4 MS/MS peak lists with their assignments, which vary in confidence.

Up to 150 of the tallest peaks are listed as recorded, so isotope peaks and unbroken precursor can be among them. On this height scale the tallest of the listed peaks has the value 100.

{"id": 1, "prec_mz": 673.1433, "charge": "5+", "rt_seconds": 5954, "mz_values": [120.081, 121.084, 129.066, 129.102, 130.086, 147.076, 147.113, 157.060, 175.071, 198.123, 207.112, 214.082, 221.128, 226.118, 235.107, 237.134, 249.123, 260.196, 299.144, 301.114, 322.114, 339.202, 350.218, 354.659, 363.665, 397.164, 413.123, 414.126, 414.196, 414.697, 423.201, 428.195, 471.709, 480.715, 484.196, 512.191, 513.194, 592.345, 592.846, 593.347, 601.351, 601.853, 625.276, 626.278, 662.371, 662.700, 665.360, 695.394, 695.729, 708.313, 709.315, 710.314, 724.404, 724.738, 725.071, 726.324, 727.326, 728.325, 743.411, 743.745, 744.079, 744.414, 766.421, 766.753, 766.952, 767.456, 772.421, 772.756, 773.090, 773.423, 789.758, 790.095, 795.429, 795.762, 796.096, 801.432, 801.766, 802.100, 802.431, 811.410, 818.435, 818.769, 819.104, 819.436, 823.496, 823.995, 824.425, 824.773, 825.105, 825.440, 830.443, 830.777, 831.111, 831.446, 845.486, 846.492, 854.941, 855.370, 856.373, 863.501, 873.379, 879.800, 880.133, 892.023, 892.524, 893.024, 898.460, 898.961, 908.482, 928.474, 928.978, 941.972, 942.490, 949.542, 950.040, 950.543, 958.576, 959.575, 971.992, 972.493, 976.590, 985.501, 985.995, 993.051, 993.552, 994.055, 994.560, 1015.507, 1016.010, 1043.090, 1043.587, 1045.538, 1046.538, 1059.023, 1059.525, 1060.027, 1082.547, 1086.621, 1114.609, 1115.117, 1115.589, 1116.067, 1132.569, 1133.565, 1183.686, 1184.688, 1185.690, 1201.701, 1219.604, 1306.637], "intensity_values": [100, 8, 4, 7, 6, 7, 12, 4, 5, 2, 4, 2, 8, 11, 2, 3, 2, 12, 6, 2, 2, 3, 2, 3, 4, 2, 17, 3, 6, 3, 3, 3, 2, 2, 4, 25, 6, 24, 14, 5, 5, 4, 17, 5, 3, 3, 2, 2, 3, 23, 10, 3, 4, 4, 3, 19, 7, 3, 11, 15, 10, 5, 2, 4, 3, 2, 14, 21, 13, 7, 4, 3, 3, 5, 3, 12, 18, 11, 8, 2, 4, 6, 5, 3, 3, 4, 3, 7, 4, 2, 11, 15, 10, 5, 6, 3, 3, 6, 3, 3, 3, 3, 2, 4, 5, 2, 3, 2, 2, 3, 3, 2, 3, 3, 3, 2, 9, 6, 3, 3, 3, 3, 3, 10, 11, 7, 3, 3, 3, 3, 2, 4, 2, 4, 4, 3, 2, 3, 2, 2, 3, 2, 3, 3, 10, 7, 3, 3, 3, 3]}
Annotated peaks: none
Sequences that fit: unidentified
Observed mass: 3360.680 Da

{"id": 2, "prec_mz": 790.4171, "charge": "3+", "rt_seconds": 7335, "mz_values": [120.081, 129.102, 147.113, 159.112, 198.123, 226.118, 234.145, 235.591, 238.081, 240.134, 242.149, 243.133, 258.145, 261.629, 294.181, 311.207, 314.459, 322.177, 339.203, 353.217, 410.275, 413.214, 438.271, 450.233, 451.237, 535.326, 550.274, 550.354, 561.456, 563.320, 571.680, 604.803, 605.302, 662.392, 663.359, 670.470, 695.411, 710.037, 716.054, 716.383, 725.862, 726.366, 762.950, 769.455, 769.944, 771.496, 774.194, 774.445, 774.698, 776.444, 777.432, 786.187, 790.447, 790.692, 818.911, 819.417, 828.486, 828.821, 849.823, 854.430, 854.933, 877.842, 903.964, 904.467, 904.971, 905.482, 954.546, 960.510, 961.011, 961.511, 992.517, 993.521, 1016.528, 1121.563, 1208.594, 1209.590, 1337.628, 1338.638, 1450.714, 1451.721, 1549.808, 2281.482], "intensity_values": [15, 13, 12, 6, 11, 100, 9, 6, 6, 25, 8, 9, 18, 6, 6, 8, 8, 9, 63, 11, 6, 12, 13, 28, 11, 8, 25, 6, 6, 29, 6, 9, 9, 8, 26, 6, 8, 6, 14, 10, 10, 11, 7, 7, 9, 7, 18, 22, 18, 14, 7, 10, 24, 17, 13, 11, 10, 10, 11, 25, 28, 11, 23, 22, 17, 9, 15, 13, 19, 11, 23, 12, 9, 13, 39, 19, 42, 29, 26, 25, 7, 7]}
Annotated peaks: y(1) +K = 147.113 | y(3) +HE = 413.214 | y(4) +H = 550.274 | y(5) +L = 663.359 | y(6) +I = 776.444 | y(8) +SE = 992.517 | y(9) +E = 1121.563 | y(10) +S = 1208.594 | y(10)²⁺ = 604.803 | y(11) +E = 1337.628 | y(12) +I = 1450.714 | y(12)²⁺ = 725.862 | y(13) +V = 1549.808 | y(14)²⁺ +S = 818.911 | y(15)²⁺ +A = 854.430 | y(16)²⁺ +V = 903.964 | y(17)²⁺ +L = 960.510 | b(3) +[Glu->pyro-Glu]-ELP = 322.177 | b(4) +Q = 450.233 | b(5) +L = 563.320 | b(6) +V = 662.392 | y(1)-H2O = 129.102 | y(2)-H2O = 258.145 | a(3) = 294.181 | a(5) = 535.326 | internal PQ-CO = 198.123 | internal PQ = 226.118 | internal QL = 242.149 | internal IE = 243.133 | internal LPQ = 339.203 | internal PQLV = 438.271 | b(4) M+1 = 451.237 | y(10)²⁺ M+1 = 605.302 | y(12)²⁺ M+1 = 726.366 | y(14)²⁺ M+1 = 819.417 | y(15)²⁺ M+1 = 854.933 | y(16)²⁺ M+1 = 904.467 | y(16)²⁺ M+2 = 904.971 | y(17)²⁺ M+1 = 961.011 | y(17)²⁺ M+2 = 961.511 | y(8) M+1 = 993.521 | y(10) M+1 = 1209.590 | y(11) M+1 = 1338.638 | y(12) M+1 = 1451.721
Sequences that fit: {"[Glu->pyro-Glu]-ELPQLVASVIESESEILHHEK": "70%", "another sequence or form": "30%"}
Observed mass: 2368.229 Da

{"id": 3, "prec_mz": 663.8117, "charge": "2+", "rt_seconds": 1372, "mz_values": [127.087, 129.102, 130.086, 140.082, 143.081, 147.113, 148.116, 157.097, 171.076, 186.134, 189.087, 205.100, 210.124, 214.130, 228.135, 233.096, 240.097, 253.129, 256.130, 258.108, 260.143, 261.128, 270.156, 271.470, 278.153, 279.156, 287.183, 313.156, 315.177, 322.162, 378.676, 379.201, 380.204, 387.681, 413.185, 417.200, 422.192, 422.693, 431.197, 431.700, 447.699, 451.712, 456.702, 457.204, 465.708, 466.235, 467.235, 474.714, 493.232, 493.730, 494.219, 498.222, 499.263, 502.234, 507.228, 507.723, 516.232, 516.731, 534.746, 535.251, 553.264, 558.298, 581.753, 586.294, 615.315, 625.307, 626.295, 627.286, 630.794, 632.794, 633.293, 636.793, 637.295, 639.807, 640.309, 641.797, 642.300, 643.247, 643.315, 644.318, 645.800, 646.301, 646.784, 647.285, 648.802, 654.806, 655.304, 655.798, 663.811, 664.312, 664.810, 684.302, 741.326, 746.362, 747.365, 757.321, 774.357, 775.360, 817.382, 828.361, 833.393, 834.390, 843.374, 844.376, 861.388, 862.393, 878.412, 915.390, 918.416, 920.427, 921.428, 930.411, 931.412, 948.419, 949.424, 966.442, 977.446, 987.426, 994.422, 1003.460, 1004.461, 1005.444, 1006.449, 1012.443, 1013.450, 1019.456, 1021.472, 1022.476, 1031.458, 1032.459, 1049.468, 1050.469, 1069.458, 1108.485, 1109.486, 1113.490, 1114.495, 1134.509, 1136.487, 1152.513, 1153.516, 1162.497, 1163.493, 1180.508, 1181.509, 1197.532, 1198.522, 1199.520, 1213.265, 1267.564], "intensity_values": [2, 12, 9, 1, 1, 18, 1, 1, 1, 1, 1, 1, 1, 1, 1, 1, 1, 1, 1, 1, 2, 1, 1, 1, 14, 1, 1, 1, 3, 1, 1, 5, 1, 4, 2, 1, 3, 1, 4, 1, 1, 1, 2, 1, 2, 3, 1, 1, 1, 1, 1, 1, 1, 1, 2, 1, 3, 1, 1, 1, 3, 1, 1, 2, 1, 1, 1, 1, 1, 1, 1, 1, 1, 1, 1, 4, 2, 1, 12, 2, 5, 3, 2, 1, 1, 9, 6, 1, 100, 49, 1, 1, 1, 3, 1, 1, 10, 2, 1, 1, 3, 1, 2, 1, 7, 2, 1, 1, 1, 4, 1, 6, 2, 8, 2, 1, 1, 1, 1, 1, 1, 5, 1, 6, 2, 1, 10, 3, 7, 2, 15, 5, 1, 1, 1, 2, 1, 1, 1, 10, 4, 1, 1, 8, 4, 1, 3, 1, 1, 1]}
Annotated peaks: y(1) +K = 147.113 | y(2) +M = 278.153 | y(3) +T = 379.201 | y(4) +S = 466.235 | y(5) +S = 553.264 | y(6) +M = 684.302 | y(7) +G = 741.326 | y(8) +S = 828.361 | y(9) +S = 915.390 | y(10) +P = 1012.443 | y(11) +T = 1113.490 | b(1) +[Carbamidomethyl]-R = 214.130 | b(2) +T = 315.177 | b(4) +PS = 499.263 | b(5) +S = 586.294 | b(6) +G = 643.315 | b(6)²⁺ = 322.162 | b(7) +M = 774.357 | b(7)²⁺ = 387.681 | b(8) +S = 861.388 | b(8)²⁺ = 431.197 | b(9) +S = 948.419 | b(9)²⁺ = 474.714 | b(10) +T = 1049.468 | b(11) +M = 1180.508 | y(1)-H2O = 129.102 | y(1)-NH3 = 130.086 | y(2)-H2O = 260.143 | y(2)-NH3 = 261.128 | b(6)-H2O = 625.307 | b(6)-NH3 = 626.295 | b(6)-H2O²⁺ = 313.156 | b(7)-H2O²⁺ = 378.676 | b(8)-H2O = 843.374 | b(8)-H2O²⁺ = 422.192 | b(9)-H2O = 930.411 | b(9)-H2O²⁺ = 465.708 | b(10)-H2O = 1031.458 | b(10)-H2O²⁺ = 516.232 | b(11)-H2O = 1162.497 | b(11)-H2O²⁺ = 581.753 | a(1) = 186.134 | a(2) = 287.183 | a(5) = 558.298 | a(7) = 746.362 | a(8) = 833.393 | a(9) = 920.427 | a(10) = 1021.472 | a(11) = 1152.513 | parent-H2O²⁺ = 654.806 | parent²⁺ = 663.811 | internal ST-H2O = 171.076 | internal ST = 189.087 | internal TM-CO = 205.100 | internal TM = 233.096 | y(1) M+1 = 148.116 | y(2) M+1 = 279.156 | y(3) M+1 = 380.204 | b(8)-H2O²⁺ M+1 = 422.693 | b(8)²⁺ M+1 = 431.700 | y(4) M+1 = 467.235 | b(10)-H2O²⁺ M+1 = 516.731 | b(6) M+1 = 644.318 | parent-H2O²⁺ M+1 = 655.304 | parent²⁺ M+1 = 664.312 | parent²⁺ M+2 = 664.810 | a(7) M+1 = 747.365 | b(7) M+1 = 775.360 | a(8) M+1 = 834.390 | b(8)-H2O M+1 = 844.376 | b(8) M+1 = 862.393 | a(9) M+1 = 921.428 | b(9)-H2O M+1 = 931.412 | b(9) M+1 = 949.424 | y(10) M+1 = 1013.450 | a(10) M+1 = 1022.476 | b(10)-H2O M+1 = 1032.459 | b(10) M+1 = 1050.469 | y(11) M+1 = 1114.495 | a(11) M+1 = 1153.516 | b(11)-H2O M+1 = 1163.493 | b(11) M+1 = 1181.509
Sequences that fit: {"[Carbamidomethyl]-RTPSSGMSSTMK": "85%", "another sequence or form": "15%"}
Calculated monoisotopic mass: 1325.6068 Da
Observed mass: 1325.609 Da

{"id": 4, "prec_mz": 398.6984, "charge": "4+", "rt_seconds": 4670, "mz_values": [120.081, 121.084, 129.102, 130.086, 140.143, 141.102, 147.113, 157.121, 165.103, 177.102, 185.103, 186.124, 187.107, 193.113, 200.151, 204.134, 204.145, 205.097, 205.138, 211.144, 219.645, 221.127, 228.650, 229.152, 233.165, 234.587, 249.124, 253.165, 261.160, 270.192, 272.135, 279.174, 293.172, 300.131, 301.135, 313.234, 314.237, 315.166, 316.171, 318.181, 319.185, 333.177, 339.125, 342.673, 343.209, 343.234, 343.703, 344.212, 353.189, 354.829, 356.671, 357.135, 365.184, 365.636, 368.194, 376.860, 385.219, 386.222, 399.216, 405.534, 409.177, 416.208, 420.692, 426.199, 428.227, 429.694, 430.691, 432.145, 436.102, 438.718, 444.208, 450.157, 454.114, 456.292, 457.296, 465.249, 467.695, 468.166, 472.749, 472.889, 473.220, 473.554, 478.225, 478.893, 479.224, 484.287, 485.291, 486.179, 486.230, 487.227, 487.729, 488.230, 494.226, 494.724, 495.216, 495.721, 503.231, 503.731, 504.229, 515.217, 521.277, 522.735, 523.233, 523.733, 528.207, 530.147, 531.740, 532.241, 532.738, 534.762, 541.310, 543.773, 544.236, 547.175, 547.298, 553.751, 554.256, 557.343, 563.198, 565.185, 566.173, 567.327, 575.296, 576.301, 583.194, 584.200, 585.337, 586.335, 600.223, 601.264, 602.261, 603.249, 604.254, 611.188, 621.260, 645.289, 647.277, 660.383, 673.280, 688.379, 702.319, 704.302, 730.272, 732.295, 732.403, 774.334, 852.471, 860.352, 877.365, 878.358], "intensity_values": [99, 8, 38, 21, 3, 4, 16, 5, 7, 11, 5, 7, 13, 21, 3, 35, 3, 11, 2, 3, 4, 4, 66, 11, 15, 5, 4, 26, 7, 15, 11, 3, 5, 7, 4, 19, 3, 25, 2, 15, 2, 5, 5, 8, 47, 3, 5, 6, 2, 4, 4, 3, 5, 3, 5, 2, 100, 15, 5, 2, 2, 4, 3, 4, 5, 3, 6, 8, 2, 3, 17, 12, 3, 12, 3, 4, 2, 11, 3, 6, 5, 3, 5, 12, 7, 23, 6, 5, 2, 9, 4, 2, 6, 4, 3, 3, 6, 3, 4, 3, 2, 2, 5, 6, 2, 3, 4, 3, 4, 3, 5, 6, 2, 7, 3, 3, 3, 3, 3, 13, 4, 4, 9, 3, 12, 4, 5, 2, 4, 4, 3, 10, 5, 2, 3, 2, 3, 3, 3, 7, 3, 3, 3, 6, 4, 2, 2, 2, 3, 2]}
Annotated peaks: y(1) +K = 147.113 | y(2) +G = 204.134 | y(3) +E = 333.177 | y(4) +E[Cation:Al] = 486.179 | y(5) +N = 600.223 | y(7)²⁺ +LF = 430.691 | b(2) +IR = 270.192 | b(3) +D = 385.219 | b(3)²⁺ = 193.113 | b(4) +V = 484.287 | b(5) +T = 585.337 | b(5)²⁺ = 293.172 | b(6) +F = 732.403 | y(1)-H2O = 129.102 | y(1)-NH3 = 130.086 | y(2)-H2O = 186.124 | y(2)-NH3 = 187.107 | y(3)-H2O = 315.166 | y(4)-H2O = 468.166 | y(4)-H2O²⁺ = 234.587 | y(5)-NH3 = 583.194 | y(6)-NH3²⁺ = 365.636 | y(8)-H2O²⁺ = 495.216 | b(2)-NH3 = 253.165 | b(3)-NH3 = 368.194 | b(5)-H2O = 567.327 | a(4) = 456.292 | a(5) = 557.343 | internal TF-CO = 221.127 | internal FL-CO = 233.165 | internal TF = 249.124 | internal FL = 261.160 | internal RD = 272.135 | internal NE[Cation:Al]EG = 454.114 | internal LFNE[Cation:Al] = 528.207 | immonium F = 120.081 | immonium F M+1 = 121.084 | y(2) M+1 = 205.138 | y(3)-H2O M+1 = 316.171 | b(3) M+1 = 386.222 | a(4) M+1 = 457.296 | b(4) M+1 = 485.291 | y(8)-H2O²⁺ M+1 = 495.721 | y(5)-NH3 M+1 = 584.200 | b(5) M+1 = 586.335
Sequences that fit: {"IRDVTFLFNEEGK and an aluminium ion in place of three protons (+23.958 Da), position not fixed by the fragments": "90%"}
Observed mass: 1590.764 Da

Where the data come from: The peptides result from digestion with trypsin. Acquired on Orbitrap Exploris 480 with HCD.